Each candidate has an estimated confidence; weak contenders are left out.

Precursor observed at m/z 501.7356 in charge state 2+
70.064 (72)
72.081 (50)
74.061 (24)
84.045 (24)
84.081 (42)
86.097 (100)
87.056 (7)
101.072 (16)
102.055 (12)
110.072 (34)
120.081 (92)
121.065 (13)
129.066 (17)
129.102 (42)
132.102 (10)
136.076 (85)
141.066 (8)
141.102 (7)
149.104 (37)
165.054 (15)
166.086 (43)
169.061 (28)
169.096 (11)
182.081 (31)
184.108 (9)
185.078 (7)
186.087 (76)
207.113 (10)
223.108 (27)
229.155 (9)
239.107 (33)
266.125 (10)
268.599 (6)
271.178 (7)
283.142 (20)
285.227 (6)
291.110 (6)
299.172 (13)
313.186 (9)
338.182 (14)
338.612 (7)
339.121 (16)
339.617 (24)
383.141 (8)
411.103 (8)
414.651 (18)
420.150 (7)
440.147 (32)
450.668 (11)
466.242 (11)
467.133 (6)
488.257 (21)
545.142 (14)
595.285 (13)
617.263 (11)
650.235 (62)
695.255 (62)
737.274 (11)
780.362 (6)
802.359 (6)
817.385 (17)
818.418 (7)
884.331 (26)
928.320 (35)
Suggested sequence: GQSLHQEGF
Confidence: 0.99
Elemental formula: C43H63N13O15
Precursor mass error: -0.0 ppm
Explained intensity: 34%
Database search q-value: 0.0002
Source protein: Protein timeless homolog (TIMELESS, Q9UNS1)
Neutral mass: 1001.457 Da
Peaks accounted for: immonium E-H2O 84.045 | immonium L/I 86.097 | immonium Q 101.072 | immonium E 102.055 | immonium H 110.072 | immonium F 120.081 | y1 166.086 | b2-NH3 169.061 | b2 186.087 | y2 223.108 | int SLH 338.182 | int QSLH 466.242 | y5 617.263 | b7 780.362 | y7 817.385

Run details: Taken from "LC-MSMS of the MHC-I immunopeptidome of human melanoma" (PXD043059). Biological source: Homo sapiens. Conditions of this sample: extract: MHC class I immunoprecipitated peptides. Digestion: none; peptides measured without protease treatment. MS instrument: orbitrap.